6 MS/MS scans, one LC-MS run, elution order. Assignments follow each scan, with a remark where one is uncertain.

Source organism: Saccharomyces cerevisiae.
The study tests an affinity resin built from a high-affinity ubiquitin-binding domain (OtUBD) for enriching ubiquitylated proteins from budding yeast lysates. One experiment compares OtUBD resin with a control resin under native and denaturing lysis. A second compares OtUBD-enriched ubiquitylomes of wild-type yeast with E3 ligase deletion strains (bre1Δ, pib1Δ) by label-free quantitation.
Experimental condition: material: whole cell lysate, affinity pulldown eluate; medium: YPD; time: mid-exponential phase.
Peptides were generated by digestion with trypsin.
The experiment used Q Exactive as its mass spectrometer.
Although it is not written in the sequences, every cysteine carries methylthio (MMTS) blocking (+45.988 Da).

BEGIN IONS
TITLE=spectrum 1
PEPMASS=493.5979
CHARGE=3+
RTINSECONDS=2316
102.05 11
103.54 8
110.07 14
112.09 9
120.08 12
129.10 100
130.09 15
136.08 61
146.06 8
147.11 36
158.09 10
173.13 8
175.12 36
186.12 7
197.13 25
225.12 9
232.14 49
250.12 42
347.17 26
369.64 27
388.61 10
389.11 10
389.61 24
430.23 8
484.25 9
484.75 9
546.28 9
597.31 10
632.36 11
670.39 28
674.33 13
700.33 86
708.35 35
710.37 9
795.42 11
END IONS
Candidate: none found

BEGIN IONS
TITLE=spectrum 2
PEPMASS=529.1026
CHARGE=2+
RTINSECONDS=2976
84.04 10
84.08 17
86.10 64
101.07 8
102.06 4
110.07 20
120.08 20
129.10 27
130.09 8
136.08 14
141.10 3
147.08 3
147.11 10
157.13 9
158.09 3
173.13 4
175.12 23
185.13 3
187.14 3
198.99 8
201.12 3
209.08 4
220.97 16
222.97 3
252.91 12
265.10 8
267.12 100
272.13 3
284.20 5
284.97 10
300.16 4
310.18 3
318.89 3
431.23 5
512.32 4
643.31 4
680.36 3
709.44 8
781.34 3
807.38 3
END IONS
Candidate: not identified

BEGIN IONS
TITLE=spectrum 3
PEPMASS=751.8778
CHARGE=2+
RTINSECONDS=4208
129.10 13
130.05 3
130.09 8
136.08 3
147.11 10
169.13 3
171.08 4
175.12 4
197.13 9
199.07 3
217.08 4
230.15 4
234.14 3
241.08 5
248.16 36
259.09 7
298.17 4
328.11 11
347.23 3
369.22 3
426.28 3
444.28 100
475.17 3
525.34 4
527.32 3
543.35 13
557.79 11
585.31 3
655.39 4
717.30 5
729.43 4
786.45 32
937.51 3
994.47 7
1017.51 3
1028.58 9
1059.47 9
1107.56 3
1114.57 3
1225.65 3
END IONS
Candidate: no confident match

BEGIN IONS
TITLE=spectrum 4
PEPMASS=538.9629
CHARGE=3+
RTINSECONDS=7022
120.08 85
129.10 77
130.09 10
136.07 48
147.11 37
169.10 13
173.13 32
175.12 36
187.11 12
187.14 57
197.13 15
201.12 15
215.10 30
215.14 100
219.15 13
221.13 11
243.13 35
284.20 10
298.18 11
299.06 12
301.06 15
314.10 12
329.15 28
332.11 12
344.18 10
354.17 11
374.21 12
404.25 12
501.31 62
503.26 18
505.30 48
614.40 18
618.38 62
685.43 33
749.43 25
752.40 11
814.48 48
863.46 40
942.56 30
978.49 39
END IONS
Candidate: LEDSEVKEALGGLVR
Certainty: confident, 98%
Intensity explained: 32%; Order not fixed by the main ion series: L1-E2, D3-V6, G11-V14
Fragment assignments:
175.12 → y1
215.14 → a2
243.13 → b2
314.10 → internal-EDS-H2O
332.11 → internal-EDS
501.31 → y5
614.40 → y6
685.43 → y7
814.48 → y8
942.56 → y9

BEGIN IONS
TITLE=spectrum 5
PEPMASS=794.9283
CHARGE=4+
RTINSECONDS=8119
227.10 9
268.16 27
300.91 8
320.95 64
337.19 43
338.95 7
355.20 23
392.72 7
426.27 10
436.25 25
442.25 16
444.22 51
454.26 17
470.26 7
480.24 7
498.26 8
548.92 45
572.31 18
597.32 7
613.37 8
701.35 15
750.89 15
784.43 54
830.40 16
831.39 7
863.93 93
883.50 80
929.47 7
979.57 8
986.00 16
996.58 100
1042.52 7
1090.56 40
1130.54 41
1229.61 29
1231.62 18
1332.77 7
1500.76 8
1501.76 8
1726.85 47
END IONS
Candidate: no reliable match

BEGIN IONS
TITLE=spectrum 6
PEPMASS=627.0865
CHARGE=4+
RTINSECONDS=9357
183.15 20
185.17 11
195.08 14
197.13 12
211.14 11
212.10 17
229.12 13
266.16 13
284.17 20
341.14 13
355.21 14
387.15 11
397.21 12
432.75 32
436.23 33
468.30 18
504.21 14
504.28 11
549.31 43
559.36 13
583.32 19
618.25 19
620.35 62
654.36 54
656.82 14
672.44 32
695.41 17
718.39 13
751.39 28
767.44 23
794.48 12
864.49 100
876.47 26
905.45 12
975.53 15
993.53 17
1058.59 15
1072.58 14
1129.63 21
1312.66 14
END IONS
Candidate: no reliable match